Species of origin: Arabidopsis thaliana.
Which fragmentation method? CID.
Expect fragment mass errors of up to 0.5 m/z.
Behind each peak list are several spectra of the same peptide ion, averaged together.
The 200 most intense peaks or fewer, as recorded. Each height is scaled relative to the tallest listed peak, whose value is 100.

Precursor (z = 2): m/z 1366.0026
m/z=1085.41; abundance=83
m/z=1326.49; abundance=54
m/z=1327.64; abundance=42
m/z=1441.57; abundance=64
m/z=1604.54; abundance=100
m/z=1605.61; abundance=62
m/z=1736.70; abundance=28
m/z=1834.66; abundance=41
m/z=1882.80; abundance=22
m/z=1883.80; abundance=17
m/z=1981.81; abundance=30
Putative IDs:
* [Acetyl]-VEEK[Acetyl]EES[Phospho]DEEDYGGDFGLFDEE (60%)
Ion assignments:
| m/z | ion |
|---|---|
| 1085.41 | y10 |
| 1981.81 | b17-H3PO4 |
| 1736.70 | y15 |